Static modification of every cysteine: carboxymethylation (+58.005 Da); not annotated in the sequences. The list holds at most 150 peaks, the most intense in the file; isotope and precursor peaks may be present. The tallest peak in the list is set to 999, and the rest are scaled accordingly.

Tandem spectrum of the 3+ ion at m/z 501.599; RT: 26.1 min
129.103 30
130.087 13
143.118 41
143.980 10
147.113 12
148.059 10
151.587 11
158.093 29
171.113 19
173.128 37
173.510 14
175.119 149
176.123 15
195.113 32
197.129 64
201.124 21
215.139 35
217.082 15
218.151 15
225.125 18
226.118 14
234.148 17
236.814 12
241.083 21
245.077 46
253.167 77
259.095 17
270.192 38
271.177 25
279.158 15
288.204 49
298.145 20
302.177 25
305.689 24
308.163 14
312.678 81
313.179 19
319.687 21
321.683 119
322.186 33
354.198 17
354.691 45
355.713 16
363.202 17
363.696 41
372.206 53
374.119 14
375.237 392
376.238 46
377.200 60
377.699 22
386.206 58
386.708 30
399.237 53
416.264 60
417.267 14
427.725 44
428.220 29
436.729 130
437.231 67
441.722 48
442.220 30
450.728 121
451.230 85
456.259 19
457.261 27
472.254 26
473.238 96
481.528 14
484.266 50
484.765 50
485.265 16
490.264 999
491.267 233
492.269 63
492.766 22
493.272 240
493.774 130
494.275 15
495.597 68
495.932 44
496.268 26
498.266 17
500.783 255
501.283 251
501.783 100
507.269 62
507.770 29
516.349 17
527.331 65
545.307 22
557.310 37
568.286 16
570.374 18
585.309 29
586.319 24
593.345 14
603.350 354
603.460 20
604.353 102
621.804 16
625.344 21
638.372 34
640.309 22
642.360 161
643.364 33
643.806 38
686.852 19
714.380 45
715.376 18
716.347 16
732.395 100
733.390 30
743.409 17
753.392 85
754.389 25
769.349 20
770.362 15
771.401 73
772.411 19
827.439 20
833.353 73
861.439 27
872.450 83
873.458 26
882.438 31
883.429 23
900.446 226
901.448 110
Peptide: LREKDEEIDSIR 0.99
Mods: none | Calculated mass: 1501.7736 Da | Backbone bonds with an ion: 10 of 11 | Neutral mass: 1501.775 Da | Order taken from the database: L1-R2
Interpreted peaks: 490.264 -> y4, 375.237 -> y3, 603.350 -> y5, 491.267 -> y4 M+1, 900.446 -> b7, 642.360 -> b5, 175.119 -> y1, 450.728 -> b7 2+, 321.683 -> b5 2+, 901.448 -> b7 M+1, 604.353 -> y5 M+1, 732.395 -> y6, 473.238 -> y4-NH3, 451.230 -> b7 2+ M+1, 753.392 -> b6-H2O, 872.450 -> a7, 312.678 -> b5-H2O 2+, 253.167 -> b2-NH3, 771.401 -> b6, 495.597 -> prec-H2O 3+, 527.331 -> b4, 492.269 -> y4 M+2, 507.269 -> b8 2+, 377.200 -> b6-H2O 2+, 386.206 -> b6 2+, 399.237 -> b3, 288.204 -> y2, 441.722 -> b7-H2O 2+, 376.238 -> y3 M+1, 245.077 -> internal DE, 714.380 -> y6-H2O, 495.932 -> prec-H2O 3+ M+1, 270.192 -> b2, 173.128 -> internal SI-CO, 643.364 -> b5 M+1, 322.186 -> b5 2+ M+1, 882.438 -> b7-H2O, 386.708 -> b6 2+ M+1, 442.220 -> b7-H2O 2+ M+1, 158.093 -> y1-NH3, 507.770 -> b8 2+ M+1, 861.439 -> y7, 472.254 -> y4-H2O, 496.268 -> prec-H2O 3+ M+2, 873.458 -> a7 M+1, 271.177 -> y2-NH3, 754.389 -> b6-H2O M+1, 302.177 -> y5 2+, 586.319 -> y5-NH3, 883.429 -> b7-NH3, 377.699 -> b6-H2O 2+ M+1, 241.083 -> internal EE-H2O, 201.124 -> internal SI, 313.179 -> b5-H2O 2+ M+1, 772.411 -> b6 M+1, 259.095 -> internal EE, 498.266 -> b8-H2O 2+, 743.409 -> a6, 176.123 -> y1 M+1, 217.082 -> internal DE-CO, 374.119 -> internal DEE

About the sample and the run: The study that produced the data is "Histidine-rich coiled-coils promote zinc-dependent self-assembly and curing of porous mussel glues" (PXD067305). Organism(s): Mytilus edulis. Digestion was done with trypsin. Recorded on Orbitrap Fusion.